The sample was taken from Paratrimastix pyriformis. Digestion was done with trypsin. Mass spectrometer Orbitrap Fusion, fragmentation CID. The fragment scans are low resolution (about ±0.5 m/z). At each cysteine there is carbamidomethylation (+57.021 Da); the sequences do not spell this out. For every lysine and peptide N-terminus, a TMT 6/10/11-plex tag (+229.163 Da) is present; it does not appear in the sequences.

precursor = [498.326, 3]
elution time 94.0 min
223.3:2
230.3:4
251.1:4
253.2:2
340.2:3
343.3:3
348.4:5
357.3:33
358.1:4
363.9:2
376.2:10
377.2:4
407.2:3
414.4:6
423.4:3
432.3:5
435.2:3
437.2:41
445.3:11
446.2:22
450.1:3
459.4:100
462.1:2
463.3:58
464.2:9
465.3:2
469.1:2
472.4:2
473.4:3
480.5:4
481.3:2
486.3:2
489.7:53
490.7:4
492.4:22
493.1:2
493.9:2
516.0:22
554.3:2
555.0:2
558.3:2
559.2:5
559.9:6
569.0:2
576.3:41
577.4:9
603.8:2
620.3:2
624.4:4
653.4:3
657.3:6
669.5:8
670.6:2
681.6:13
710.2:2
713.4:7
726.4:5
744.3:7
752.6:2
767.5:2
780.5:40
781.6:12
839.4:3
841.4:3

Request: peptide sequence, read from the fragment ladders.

Precursor m/z = 498.326, charge = 3+, neutral mass = 1491.956 Da.

y ions in order from the C-terminus, measured from water plus a proton (19.018):
y1 376.2: +357.2 = K(+229.16)
y2 463.3: +87.1 = S
y3 576.3: +113.0 = L/I
y4 713.4: +137.1 = H
What remains between the final y ion and the whole peptide (MH+)? 779.6 = an unassigned stretch

From a start of one proton (1.007), the b ions read from the N-terminal end:
b1 343.3: +342.3 = L/I with the terminal +229.16
b2 414.4: +71.1 = A
b4 624.4: +210.0 = a gap that may be L/I + P (this step gives no order)
b5 681.6: +57.2 = G
b6 780.5: +98.9 = V

Partial sequence: LA[210.0]GVHLSK. L is written for L/I.

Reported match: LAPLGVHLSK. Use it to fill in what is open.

Gap 210.0 -> PL (210.137)
Its calculated mass is 1491.954 Da, and the precursor gives 1491.956.

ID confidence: very strong, 99%
What each peak is: b7 2+ (459.4) | y2 (463.3) | y3 (576.3) | b6 (780.5) | y4 2+ (357.3) | b8 2+ (516.0) | y2-NH3 (446.2) | b5 (681.6) | b6 isotope (781.6) | y2-H2O (445.3) | y1 (376.2) | y2 isotope (464.2) | y3 isotope (577.4) | y4 (713.4) | b2 (414.4) | b4 (624.4) | b1 (343.3)